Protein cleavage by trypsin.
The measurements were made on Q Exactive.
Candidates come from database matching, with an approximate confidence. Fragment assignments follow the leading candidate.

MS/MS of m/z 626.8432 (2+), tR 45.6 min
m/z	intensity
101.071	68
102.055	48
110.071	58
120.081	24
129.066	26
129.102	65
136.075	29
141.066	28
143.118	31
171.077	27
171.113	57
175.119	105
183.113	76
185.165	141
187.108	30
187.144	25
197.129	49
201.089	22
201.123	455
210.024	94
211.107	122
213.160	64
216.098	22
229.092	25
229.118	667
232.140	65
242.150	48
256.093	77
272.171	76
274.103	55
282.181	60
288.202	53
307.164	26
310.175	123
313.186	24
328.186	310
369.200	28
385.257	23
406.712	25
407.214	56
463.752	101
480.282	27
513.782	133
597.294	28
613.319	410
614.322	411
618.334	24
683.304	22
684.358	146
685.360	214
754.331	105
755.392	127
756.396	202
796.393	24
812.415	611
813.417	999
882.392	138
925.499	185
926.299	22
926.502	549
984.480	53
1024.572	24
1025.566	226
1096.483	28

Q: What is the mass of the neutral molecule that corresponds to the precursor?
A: 1251.672 Da, obtained as 2 × (m/z − 1.00728).

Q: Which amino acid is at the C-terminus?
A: Arginine (R)

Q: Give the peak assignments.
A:
175.119	y1 +R
232.140	y2 +G
369.200	y3 +H
613.319	y5 +PF
684.358	y6 +A
755.392	y7 +A
812.415	y8 +G
406.712	y8^2
925.499	y9 +L
1024.572	y10 +V
229.118	b2 +EV
328.186	b3 +V
211.107	b2-18
310.175	b3-18
480.282	b5-18
102.055	a1
201.123	a2
618.334	parent-17^2
101.071	internal-GA-28
129.066	internal-GA
143.118	internal-LG-28
171.113	internal-LG
185.165	internal-VL-28
213.160	internal-VL
242.150	internal-LGA
313.186	internal-LGAA
110.071	imm. H
120.081	imm. F

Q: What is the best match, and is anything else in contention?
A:
#1 EVVLGAAPFHGR	very strong

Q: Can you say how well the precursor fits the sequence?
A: Theoretical m/z = 626.8435, thus error = -0.4 ppm.